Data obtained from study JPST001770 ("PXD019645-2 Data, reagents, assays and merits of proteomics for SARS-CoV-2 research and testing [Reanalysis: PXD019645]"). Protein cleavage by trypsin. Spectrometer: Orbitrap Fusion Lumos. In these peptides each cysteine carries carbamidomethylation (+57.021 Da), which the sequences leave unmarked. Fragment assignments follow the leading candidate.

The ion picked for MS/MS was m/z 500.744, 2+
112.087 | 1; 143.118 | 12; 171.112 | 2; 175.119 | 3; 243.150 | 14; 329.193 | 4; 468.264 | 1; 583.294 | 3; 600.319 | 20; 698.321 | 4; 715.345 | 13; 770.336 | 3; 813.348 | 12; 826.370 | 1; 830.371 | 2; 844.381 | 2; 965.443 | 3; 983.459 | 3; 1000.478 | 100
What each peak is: 112.087: immonium R-NH3; 143.118: a2; 171.112: b2; 175.119: y1; 243.150: y4(2+); 329.193: y3; 468.264: y4-NH3; 583.294: y5-NH3; 600.319: y5; 698.321: y6-NH3; 715.345: y6; 813.348: y7-NH3; 826.370: b8; 830.371: y7; 1000.478: prec
Sequence: GLDDDRGPR
ID confidence: very high
Formula: C39H65N15O16
Calculated mass: 999.4734 Da
Bonds covered: 6 of 8
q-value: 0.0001
Measured neutral mass: 999.473 Da
Order not shown by the fragments: G1-L2, G7-P8